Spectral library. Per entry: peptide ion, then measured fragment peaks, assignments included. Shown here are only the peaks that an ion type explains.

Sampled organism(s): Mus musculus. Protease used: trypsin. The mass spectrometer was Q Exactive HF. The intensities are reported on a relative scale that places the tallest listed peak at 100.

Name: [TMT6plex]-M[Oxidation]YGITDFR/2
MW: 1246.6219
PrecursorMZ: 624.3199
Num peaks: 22
112.088 5 immonium R-NH3
120.081 21 immonium F
136.076 4 immonium Y
157.109 3 y_1-H2O
158.093 9 y_1-NH3
175.119 31 y_1
230.170 38 intact tag
305.161 13 y_2-NH3
322.188 100 y_2
377.206 1 b_1
420.189 1 y_3-NH3
437.216 3 y_3
476.271 7 b_2-CH4SO
533.293 15 b_3-CH4SO
592.320 5 prec-CH4SO^2
597.292 1 b_3
646.378 7 b_4-CH4SO
708.366 3 y_6
747.423 3 b_5-CH4SO
854.405 1 y_7-NH3
862.452 22 b_6-CH4SO
871.434 5 y_7
Chance of being right: 0.99

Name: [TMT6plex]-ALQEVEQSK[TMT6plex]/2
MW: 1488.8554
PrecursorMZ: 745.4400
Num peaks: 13
230.170 100 intact tag
273.213 20 a_1
301.208 21 b_1
376.276 19 y_1
414.292 6 b_2
463.308 4 y_2
542.352 6 b_3
591.368 3 y_3
643.400 4 a_4
671.394 10 b_4
720.411 3 y_4
770.465 3 b_5
899.506 3 b_6
Chance of being right: 0.99